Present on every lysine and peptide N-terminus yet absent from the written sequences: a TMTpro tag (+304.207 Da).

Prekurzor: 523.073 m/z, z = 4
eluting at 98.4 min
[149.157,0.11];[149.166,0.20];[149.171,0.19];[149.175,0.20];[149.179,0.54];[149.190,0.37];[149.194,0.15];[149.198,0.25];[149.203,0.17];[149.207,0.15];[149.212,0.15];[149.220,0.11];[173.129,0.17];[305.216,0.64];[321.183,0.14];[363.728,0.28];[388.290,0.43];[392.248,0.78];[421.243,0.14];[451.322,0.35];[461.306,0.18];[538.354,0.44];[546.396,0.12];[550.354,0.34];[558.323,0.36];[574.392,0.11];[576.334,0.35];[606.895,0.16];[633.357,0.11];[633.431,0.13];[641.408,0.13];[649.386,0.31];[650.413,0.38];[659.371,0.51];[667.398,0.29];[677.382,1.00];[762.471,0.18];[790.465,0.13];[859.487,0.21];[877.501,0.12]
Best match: SPSTISLKESK, probability 0.99
PTMs: only the fixed ones; Chemical formula: C74[13C]21H164N16[15N]6O28; Calculated monoisotopic mass: 2088.2612 Da; Protein match: Protein piccolo (Pclo, Q9QYX7); Protein positions: 126-136; Neutral mass: 2088.263 Da; Stretches of unproven order: P2-S3
Matched peaks:
[149.157,0.11] [?];[149.166,0.20] [?];[149.171,0.19] [?];[149.175,0.20] [?];[149.179,0.54] [?];[149.190,0.37] [?];[149.194,0.15] [?];[149.198,0.25] [?];[149.203,0.17] [?];[149.207,0.15] [?];[149.212,0.15] [?];[149.220,0.11] [?];[173.129,0.17] [?];[305.216,0.64] [whole tag];[321.183,0.14] [?];[363.728,0.28] [?];[388.290,0.43] [?];[392.248,0.78] [b1];[421.243,0.14] [?];[451.322,0.35] [y1];[461.306,0.18] [a2];[538.354,0.44] [y2];[546.396,0.12] [internal-LK];[550.354,0.34] [y4++];[558.323,0.36] [b3-H2O];[574.392,0.11] [?];[576.334,0.35] [b3];[606.895,0.16] [y5++];[633.357,0.11] [?];[633.431,0.13] [internal-SLK];[641.408,0.13] [y6-H2O++];[649.386,0.31] [y3-H2O];[650.413,0.38] [y6++];[659.371,0.51] [b4-H2O];[667.398,0.29] [y3];[677.382,1.00] [b4];[762.471,0.18] [a5];[790.465,0.13] [b5];[859.487,0.21] [b6-H2O];[877.501,0.12] [b6]

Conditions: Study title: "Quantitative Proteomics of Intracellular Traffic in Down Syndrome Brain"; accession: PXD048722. Sampled organism(s): Mus musculus. Experimental condition: strain: Ts65Dn x B6C3F1 offspring; material: cerebral cortex synaptic fraction; extract: Triton-insoluble synaptic fraction. The proteins were cleaved with trypsin. Instrument of acquisition: Orbitrap Fusion.